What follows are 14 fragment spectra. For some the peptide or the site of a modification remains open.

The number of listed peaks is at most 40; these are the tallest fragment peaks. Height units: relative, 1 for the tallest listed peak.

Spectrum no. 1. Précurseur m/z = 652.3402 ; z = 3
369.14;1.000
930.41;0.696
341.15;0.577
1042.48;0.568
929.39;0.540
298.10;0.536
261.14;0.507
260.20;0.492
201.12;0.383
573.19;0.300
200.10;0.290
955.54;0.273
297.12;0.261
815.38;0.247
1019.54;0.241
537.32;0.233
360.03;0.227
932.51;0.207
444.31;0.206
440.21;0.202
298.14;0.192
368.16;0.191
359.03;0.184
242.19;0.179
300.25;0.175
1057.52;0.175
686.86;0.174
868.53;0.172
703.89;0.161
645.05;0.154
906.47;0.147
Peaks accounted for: b2 at 200.10, y2 at 260.20, b3-H2O at 297.12, b3-NH3 at 298.10, b4-H2O at 368.16, b4-NH3 at 369.14, y4 at 444.31, y10 at 932.51, y11-CH4SO at 955.54, y11 at 1019.54
Best match: QADAVVSAGHSGAAM[+15.9949]AAALLK (confidence 80%)

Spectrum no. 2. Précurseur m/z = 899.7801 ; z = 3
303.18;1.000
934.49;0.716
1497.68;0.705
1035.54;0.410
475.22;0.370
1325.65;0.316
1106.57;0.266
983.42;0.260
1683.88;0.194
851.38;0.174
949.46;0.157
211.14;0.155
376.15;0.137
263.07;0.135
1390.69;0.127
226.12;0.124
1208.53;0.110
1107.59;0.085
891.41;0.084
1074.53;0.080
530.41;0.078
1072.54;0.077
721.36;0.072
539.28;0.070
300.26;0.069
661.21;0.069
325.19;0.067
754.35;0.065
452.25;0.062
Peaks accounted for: b2 at 263.07, PQV internal at 325.19, b3 at 376.15, y4 at 452.25, y5 at 539.28, b6 at 754.35, y9 at 934.49, b9 at 983.42, y10 at 1035.54, y11 at 1106.57, b11 at 1208.53
Best match: M[+15.9949]DIIQHGGDPQVGNLATPINASAFSK (confidence 90%)
Calculated monoisotopic mass: 2696.3228 Da

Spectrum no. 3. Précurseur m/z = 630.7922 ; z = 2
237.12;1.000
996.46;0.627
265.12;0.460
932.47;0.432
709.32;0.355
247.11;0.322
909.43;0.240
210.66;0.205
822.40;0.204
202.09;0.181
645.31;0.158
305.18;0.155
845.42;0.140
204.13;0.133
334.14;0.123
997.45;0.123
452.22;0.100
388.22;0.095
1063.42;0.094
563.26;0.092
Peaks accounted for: no assignments
Best match: no peptide assigned

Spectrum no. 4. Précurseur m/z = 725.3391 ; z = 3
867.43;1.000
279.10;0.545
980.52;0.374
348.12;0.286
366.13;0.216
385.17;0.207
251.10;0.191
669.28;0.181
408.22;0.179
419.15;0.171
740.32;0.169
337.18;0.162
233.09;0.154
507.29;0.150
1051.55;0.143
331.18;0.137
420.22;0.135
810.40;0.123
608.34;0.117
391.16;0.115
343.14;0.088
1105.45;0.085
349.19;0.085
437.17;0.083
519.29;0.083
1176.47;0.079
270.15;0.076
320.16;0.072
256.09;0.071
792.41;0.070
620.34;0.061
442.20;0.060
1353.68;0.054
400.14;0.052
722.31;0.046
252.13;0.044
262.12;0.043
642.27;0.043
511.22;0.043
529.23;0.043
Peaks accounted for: no assignments
Best match: unknown

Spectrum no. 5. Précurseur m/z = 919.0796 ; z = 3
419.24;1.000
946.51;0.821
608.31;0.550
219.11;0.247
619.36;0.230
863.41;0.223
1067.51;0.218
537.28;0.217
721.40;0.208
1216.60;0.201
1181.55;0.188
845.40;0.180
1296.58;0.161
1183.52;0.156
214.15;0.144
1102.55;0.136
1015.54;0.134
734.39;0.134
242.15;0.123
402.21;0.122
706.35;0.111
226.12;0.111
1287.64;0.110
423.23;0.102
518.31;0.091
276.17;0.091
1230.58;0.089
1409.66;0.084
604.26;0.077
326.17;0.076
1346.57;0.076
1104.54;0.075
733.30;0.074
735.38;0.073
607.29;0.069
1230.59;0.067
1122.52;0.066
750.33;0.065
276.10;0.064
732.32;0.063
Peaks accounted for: b2 at 219.11, IGA internal at 242.15, GAM[+15.9949] internal at 276.10, y3-NH3 at 402.21, y3 at 419.24, y4 at 518.31, b6 at 607.29, y5 at 619.36, b7 at 706.35, y6 at 734.39, y7-H2O at 845.40, y7 at 863.41, y9 at 1067.51, y10 at 1181.55, b11 at 1183.52, y11 at 1296.58, b12 at 1346.57, y12 at 1409.66
Best match: AFIGAM[+15.9949]VNSM[+15.9949]EYLDNFGEDTVPFR (confidence 99%)
Calculated monoisotopic mass: 2754.2306 Da

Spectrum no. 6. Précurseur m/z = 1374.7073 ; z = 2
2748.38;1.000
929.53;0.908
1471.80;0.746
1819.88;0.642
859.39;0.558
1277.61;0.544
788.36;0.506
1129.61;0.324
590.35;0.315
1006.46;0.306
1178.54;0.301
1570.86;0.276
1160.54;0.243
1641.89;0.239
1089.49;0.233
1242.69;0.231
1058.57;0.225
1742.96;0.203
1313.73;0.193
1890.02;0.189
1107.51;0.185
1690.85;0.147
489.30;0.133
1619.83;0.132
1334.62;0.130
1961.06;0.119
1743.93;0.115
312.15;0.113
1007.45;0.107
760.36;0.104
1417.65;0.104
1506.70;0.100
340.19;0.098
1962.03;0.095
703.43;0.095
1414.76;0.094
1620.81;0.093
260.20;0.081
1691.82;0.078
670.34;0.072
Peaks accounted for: y2 at 260.20, PVD internal at 312.15, PEI internal at 340.19, y4 at 489.30, y5 at 590.35, PEITTQ internal at 670.34, y6 at 703.43, a7 at 760.36, b7 at 788.36, b8 at 859.39, y8 at 929.53, b9 at 1006.46, y9 at 1058.57, b10-H2O at 1089.49, b10 at 1107.51, y10 at 1129.61, b11-H2O at 1160.54, b11 at 1178.54, y11 at 1242.69, b12 at 1277.61, y12 at 1313.73, b13 at 1334.62, y13 at 1414.76, y14 at 1471.80, b15 at 1506.70, y15 at 1570.86, y16 at 1641.89, b17 at 1690.85, y17 at 1742.96, b18 at 1819.88, y18 at 1890.02, y19 at 1961.06
Best match: [-17.0265]-QVPVDEHAFTAVGTALAEPEITTQLK (confidence 99%)
Calculated monoisotopic mass: 2747.4018 Da

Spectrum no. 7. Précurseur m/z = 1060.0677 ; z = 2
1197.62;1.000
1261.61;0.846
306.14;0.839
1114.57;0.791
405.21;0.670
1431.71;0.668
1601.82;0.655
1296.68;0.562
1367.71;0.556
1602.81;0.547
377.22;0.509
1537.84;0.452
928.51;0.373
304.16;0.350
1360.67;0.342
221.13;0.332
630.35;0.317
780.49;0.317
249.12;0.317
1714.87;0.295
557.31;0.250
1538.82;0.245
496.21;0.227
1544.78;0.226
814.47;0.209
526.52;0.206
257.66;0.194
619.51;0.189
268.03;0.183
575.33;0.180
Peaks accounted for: y2 at 304.16, y3 at 405.21, b8 at 928.51, b9 at 1114.57, b11 at 1367.71
Best match: AIEHHLNLWRPLSFTER (confidence 30%)

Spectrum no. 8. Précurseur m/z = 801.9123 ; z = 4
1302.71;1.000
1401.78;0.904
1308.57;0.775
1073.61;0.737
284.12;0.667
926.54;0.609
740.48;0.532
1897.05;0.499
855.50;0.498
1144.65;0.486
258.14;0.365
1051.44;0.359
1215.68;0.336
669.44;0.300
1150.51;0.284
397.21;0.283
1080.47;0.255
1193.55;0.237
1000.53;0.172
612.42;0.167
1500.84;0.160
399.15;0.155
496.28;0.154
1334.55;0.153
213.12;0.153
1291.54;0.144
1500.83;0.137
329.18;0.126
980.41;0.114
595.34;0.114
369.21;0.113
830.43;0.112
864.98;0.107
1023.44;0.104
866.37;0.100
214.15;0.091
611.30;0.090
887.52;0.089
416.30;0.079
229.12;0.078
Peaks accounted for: LD internal at 229.12, b3 at 258.14, DPA internal at 284.12, b4 at 329.18, LDPA internal at 397.21, DPAD internal at 399.15, y3 at 416.30, PADLV internal at 496.28, PADLVV internal at 595.34, y5 at 612.42, y6 at 669.44, y7 at 740.48, y8 at 855.50, y17 2+ at 864.98, y9 at 926.54, b10 at 1023.44, y10 at 1073.61, b11 at 1080.47, y11 at 1144.65, b12 at 1193.55, y12 at 1215.68, b13-NH3 at 1291.54, y13 at 1302.71, b13 at 1308.57, y14 at 1401.78, y15 at 1500.84, y19 at 1897.05
Best match: SAVANAEHNEGLDPADLVVSAAFADAGPVLKR (confidence 99%)
Calculated monoisotopic mass: 3203.6211 Da

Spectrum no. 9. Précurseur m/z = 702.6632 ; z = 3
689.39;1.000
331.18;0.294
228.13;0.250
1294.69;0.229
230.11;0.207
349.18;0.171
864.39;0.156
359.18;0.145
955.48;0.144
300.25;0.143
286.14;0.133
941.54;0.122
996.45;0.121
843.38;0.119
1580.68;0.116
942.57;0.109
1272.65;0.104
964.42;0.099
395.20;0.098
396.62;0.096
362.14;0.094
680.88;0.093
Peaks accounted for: no assignments
Best match: unidentified

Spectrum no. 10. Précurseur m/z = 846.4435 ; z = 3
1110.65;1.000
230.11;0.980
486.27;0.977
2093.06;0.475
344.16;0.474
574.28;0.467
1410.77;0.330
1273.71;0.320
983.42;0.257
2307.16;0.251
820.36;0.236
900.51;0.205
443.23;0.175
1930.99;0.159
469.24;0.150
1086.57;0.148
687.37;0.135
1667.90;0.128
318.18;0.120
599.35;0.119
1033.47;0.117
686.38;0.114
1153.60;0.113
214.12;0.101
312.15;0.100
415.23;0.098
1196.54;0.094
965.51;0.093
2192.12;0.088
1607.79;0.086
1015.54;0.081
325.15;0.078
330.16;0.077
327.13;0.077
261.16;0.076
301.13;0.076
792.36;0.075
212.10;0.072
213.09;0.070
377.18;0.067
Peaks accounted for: no assignments
Best match: unassigned

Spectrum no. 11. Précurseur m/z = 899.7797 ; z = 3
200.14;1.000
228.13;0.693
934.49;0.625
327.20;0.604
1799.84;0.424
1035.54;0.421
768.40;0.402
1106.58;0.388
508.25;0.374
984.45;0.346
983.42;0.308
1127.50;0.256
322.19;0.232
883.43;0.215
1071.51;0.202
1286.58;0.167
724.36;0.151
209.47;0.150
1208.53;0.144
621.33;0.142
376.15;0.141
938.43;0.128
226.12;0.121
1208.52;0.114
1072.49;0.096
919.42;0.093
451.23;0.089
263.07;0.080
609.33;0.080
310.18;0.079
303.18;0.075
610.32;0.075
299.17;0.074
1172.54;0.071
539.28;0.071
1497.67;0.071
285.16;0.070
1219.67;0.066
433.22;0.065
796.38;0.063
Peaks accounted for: b2 at 263.07, QVG internal at 285.16, NLA internal at 299.17, b3 at 376.15, y5 at 539.28, PQVGNL internal at 609.33, y6 at 610.32, y7 at 724.36, b15 2+ at 796.38, b9-CH4SO at 919.42, y9 at 934.49, b9 at 983.42, y10 at 1035.54, b21-NH3 2+ at 1071.51, y11 at 1106.58, b11 at 1208.53, y12 at 1219.67
Best match: M[+15.9949]DIIQHGGDPQVGNLATPINASAFSK (confidence 90%)
Calculated monoisotopic mass: 2696.3228 Da

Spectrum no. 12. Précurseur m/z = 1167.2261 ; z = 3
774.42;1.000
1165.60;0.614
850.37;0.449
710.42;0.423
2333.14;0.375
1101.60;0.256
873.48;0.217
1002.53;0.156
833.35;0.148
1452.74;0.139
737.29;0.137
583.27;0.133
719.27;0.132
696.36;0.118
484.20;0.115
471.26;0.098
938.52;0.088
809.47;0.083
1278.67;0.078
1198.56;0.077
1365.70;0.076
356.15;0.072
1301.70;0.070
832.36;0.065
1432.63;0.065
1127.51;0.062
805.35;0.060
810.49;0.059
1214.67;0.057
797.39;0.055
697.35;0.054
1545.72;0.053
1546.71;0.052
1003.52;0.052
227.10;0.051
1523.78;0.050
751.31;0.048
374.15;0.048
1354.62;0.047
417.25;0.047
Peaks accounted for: PE internal at 227.10, PEE internal at 356.15, y3 at 417.25, PEEQ internal at 484.20, PEEQV internal at 583.27, PEEQVI internal at 696.36, y6-CH4SO at 710.42, b6 at 751.31, y6 at 774.42, b7-H2O at 832.36, b7-NH3 at 833.35, b7 at 850.37, y7 at 873.48, y8-CH4SO at 938.52, y8 at 1002.53, y9-CH4SO at 1101.60, y9 at 1165.60, y10-CH4SO at 1214.67, y10 at 1278.67, y11-CH4SO at 1301.70, y11 at 1365.70, b12 at 1432.63, y12 at 1452.74, y13 at 1523.78, b13 at 1545.72
Best match: ISEFC[+57.0215]NVPEEQVITSQDASSIYEVPLM[+15.9949]LER (confidence 90%)
Calculated monoisotopic mass: 3498.6535 Da

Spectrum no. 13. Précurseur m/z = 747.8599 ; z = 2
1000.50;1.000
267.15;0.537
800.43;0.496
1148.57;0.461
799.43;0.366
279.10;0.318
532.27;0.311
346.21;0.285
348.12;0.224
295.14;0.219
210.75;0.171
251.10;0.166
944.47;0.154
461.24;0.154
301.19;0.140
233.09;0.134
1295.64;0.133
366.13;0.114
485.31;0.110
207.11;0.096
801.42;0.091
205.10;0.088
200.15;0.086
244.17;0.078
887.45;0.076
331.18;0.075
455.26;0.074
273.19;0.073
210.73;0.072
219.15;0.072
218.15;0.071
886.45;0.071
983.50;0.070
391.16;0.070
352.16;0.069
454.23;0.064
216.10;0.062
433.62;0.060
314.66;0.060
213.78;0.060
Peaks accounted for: no assignments
Best match: not identified

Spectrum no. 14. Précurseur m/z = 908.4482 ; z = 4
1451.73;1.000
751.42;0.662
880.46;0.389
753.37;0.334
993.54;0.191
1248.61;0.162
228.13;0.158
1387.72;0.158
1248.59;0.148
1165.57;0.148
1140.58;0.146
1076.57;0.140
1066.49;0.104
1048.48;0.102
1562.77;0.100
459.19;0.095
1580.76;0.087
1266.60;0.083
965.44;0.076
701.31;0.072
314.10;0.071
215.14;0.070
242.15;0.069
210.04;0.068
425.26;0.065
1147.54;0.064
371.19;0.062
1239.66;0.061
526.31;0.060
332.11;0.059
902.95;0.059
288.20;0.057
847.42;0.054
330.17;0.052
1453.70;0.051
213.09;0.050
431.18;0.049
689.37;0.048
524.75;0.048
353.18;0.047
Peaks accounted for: PD internal at 213.09, TI internal at 215.14, b3 at 228.13, QL internal at 242.15, y2 at 288.20, DDT-H2O internal at 314.10, TID internal at 330.17, DDT internal at 332.11, QLE-H2O internal at 353.18, QLE internal at 371.19, y3 at 425.26, DDTV internal at 431.18, PDVM[+15.9949] internal at 459.19, b10-H2O 2+ at 524.75, y4 at 526.31, b7-CH4SO at 689.37, PDVM[+15.9949]IE internal at 701.31, y6 at 751.42, b7 at 753.37, y14 2+ at 847.42, y7 at 880.46, y15-NH3 2+ at 902.95, b9 at 965.44, y8 at 993.54, b10-H2O at 1048.48, b10 at 1066.49, y9 at 1140.58, b11-H2O at 1147.54, b11 at 1165.57, y10 at 1239.66, b12-H2O at 1248.61, b12 at 1266.60, y12-CH4SO at 1387.72, y12 at 1451.73, y13-H2O at 1562.77, y13 at 1580.76
Best match: AGVM[+15.9949]IHQPDTVTIDDTVQLEPDVM[+15.9949]IEPQTHLR (confidence 99%)
Calculated monoisotopic mass: 3629.7705 Da

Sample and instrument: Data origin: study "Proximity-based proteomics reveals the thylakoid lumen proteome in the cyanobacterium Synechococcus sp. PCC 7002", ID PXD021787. Species listed for the study: Synechococcus sp. and Picosynechococcus sp. PCC 7002. APEX2 proximity labelling was used to map the thylakoid lumen proteome of the cyanobacterium Synechococcus sp. PCC 7002. Biotinylated proteins from cells expressing lumen-targeted PsbU-APEX2 were compared with those from cells expressing cytoplasmic GFP-APEX2 (two independent samples each) by label-free proteomics. Protease: trypsin. Instrument: Q Exactive HF-X. Fragment peaks have been charge-reduced to 1+ wherever their charge could be determined.